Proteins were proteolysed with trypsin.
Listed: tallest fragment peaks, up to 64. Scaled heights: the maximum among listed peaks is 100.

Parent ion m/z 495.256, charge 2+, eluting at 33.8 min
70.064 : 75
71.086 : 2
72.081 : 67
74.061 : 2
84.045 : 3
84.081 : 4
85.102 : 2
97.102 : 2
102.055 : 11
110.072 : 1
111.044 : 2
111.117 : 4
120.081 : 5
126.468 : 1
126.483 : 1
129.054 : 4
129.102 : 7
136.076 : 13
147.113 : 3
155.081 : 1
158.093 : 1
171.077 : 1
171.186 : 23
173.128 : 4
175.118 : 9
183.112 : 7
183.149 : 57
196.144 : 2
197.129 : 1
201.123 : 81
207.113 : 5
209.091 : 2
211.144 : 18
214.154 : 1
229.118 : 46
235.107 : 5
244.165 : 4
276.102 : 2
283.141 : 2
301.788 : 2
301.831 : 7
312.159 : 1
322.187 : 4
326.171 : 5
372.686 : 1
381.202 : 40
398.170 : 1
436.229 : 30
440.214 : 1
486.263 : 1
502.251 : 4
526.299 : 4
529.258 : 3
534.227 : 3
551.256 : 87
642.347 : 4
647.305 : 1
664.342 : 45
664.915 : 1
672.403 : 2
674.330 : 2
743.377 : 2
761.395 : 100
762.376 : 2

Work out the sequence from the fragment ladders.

Charge 2+ and m/z 495.256 put the neutral mass of the precursor at 988.497 Da.

Take water plus a proton (19.018) as the start and read the y series from the C-terminus:
y1 175.118: +156.100 = R
y2 322.187: +147.069 = F
y3 436.229: +114.042 = N
y4 551.256: +115.027 = D
y5 664.342: +113.086 = L/I
y6 761.395: +97.053 = P
How far from the last y ion to MH+? 228.11 = perhaps D + L/I, or E + V, or M + P (order unknown)

b fragments, read from the N-terminus, starting with one proton (1.007):
b2 229.118: +228.111 = perhaps D + L/I, or E + V, or M + P (order unknown)
b3 326.171: +97.053 = P

That gives (228.111 Da)PLDNFR; these steps do not settle the rest. Leu and Ile weigh the same, so both are written L.

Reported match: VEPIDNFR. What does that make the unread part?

228.111 = VE (calculated 228.111)
Peptide mass: 988.498 Da (calculated).

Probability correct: 0.99
Annotated peaks: y(1) 175.118 | y(2) 322.187 | y(3) 436.229 | y(4) 551.256 | y(5) 664.342 | y(6) 761.395 | y(6)^2+ 381.202 | b(2) 229.118 | b(3) 326.171 | y(1)-NH3 158.093 | y(4)-NH3 534.227 | y(6)-H2O 743.377 | y(6)-NH3^2+ 372.686 | a(2) 201.123 | internal PI-CO 183.149 | internal PI 211.144 | internal PIDN 440.214 | imm. P 70.064 | imm. V 72.081 | imm. E-H2O 84.045 | imm. E 102.055 | imm. F 120.081